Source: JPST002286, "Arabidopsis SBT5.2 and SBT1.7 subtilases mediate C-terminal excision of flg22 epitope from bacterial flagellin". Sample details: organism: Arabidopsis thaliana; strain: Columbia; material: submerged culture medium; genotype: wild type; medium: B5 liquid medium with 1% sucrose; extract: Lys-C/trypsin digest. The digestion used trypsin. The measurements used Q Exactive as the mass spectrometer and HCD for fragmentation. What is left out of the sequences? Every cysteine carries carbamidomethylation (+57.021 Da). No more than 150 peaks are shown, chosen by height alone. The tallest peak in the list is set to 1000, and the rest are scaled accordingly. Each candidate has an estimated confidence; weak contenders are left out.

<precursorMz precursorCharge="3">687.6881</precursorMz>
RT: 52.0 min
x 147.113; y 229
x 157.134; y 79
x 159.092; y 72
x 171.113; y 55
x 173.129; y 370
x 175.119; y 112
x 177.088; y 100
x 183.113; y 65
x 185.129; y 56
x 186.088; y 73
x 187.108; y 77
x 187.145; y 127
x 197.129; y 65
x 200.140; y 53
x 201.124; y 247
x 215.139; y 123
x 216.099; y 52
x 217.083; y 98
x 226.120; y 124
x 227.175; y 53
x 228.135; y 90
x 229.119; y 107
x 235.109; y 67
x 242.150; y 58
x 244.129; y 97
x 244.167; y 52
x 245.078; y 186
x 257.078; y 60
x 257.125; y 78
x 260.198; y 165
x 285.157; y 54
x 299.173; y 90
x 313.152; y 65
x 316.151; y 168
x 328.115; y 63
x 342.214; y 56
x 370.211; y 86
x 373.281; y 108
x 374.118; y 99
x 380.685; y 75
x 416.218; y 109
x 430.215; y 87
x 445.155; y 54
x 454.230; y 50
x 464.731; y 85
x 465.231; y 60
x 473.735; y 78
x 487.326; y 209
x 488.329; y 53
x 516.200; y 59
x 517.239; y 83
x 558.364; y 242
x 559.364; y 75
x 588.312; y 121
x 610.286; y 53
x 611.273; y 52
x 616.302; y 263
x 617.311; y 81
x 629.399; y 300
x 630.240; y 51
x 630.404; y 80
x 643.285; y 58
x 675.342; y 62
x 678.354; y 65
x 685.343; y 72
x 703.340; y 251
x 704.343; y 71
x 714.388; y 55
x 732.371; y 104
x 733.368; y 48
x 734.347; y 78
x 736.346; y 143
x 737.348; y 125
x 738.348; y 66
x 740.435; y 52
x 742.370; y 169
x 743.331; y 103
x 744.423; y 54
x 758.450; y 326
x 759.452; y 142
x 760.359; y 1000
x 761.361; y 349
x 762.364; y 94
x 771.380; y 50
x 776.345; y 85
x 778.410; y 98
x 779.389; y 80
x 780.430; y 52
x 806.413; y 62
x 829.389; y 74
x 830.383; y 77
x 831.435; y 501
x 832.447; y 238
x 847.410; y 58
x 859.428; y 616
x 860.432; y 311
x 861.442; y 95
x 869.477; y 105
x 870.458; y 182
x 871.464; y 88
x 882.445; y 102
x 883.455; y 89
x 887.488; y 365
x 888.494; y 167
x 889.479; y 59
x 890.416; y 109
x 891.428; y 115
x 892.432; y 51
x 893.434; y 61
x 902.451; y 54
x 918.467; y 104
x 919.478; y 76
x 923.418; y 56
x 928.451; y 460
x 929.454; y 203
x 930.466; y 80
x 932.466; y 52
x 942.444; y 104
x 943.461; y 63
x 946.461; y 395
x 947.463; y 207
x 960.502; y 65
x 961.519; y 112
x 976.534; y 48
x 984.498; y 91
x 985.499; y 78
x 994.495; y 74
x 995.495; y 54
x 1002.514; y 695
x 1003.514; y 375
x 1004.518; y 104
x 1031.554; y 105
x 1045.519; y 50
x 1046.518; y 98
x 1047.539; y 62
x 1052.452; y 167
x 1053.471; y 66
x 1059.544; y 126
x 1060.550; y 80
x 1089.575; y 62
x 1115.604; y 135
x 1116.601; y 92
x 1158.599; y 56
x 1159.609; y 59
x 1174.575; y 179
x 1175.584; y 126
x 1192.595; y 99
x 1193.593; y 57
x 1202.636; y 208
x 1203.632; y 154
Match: SARDSVSGVSLDEEAANLIK (prob. 99%)
Modified residues: none | Chemical formula: C85H145N25O34 | Theoretical neutral mass: 2060.0386 Da | Error: +1.9 ppm | Share of listed intensity explained: 72% | Backbone bonds with an ion: 15 of 19 | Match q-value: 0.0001 | Source protein: Flagellar hook-associated protein 1 (flgK, Q884Z2) | Neutral mass: 2060.042 Da
Fragment annotation: y1 = 147.113, y2 = 260.198, y3 = 373.281, y3^2+ = 187.145, y4 = 487.326, y4^2+ = 244.167, y5 = 558.364, y6 = 629.399, y7 = 758.450, y8 = 887.488, y9 = 1002.514, y10 = 1115.604, y11 = 1202.636, b5 = 517.239, b6 = 616.302, b7 = 703.340, b8 = 760.359, b8^2+ = 380.685, b9 = 859.428, b9^2+ = 430.215, b10 = 946.461, b10^2+ = 473.735, b11 = 1059.544, b12 = 1174.575, y7-H2O = 740.435, y8-H2O = 869.477, y8-NH3 = 870.458, y9-H2O = 984.498, b8-NH3 = 743.331, b10-H2O = 928.451, b10-H2O^2+ = 464.731, a6 = 588.312, a7 = 675.342, a8 = 732.371, a9 = 831.435, a10 = 918.467, a11 = 1031.554, internal-SL-CO = 173.129, internal-SL-H2O = 183.113, internal-AN = 186.088, internal-SV = 187.108, internal-NL-CO = 200.140, internal-SL = 201.124, internal-DE-CO = 217.083, internal-VSG-H2O = 226.120, internal-LI = 227.175, internal-NL = 228.135, internal-LD = 229.119, internal-VSG = 244.129, internal-DE = 245.078, internal-AAN = 257.125, internal-ANL = 299.173, internal-SLD = 316.151, internal-AANL = 370.211, internal-DEE = 374.118, internal-DEEA = 445.155, b10-H2O^2+ 13C = 465.231, y4 13C = 488.329, y5 13C = 559.364, b6 13C = 617.311, y6 13C = 630.404, b7 13C = 704.343, a8 13C = 733.368, y7 13C = 759.452, b8 13C = 761.361, b8 13C2 = 762.364, b9 13C = 860.432, b9 13C2 = 861.442, y8-NH3 13C = 871.464, y8 13C = 888.494, a10 13C = 919.478, b10-H2O 13C = 929.454, b10 13C = 947.463, y9-H2O 13C = 985.499, y9 13C = 1003.514, y9 13C2 = 1004.518, b11 13C = 1060.550, y10 13C = 1116.601, b12 13C = 1175.584, y11 13C = 1203.632